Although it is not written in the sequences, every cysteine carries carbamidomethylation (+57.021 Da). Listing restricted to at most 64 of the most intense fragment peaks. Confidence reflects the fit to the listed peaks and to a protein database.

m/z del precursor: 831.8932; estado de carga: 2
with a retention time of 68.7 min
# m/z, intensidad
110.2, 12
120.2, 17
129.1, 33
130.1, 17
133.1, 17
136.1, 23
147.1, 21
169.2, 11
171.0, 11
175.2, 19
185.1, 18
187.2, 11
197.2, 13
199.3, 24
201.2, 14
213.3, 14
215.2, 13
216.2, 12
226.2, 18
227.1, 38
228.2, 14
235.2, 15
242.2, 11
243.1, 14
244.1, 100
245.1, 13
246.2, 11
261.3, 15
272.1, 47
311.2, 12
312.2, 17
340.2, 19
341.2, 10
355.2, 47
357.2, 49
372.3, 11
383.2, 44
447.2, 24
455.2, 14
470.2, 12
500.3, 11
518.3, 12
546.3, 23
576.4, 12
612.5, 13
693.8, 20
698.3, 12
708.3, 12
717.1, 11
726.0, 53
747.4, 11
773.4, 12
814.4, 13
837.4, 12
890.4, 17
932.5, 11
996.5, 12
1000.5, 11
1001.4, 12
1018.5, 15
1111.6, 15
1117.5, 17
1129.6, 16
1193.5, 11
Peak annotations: y1 +K = 147.1, y2 +N = 261.3, y3 +W = 447.2, y4 +E = 576.4, y7 +DQA = 890.4, y8 +Q = 1018.5, y9 +V = 1117.5, y12++ +GLY = 726.0, b4 = 383.2, b5 +Y = 546.3, b7 +VQ = 773.4, y1-H2O = 129.1, y2-H2O = 243.1, y2-NH3 = 244.1, y8-H2O = 1000.5, y8-NH3 = 1001.4, a2 = 185.1, a3 = 242.2, a4 = 355.2, a5 = 518.3, imm. Y = 136.1
Candidate: (-17.03)-QTGLYVQDQAEWNK (99%)
Formula: C74H107N19O25 | Theoretical neutral mass: 1661.7686 Da | Precursor mass error: +2.0 ppm | Bonds covered: 9 of 13 | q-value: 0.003 | Residues whose order the peaks leave open: Q1-T2, G3-L4, D8-A10

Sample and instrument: Source organism: Salmonella phage SPN3US. The sample: material: cells; medium: M9CA medium with glucose. The peptides come from proteins digested with trypsin. Acquired on Orbitrap Fusion Lumos. Fragment masses are of low resolution, good to about 0.5 m/z.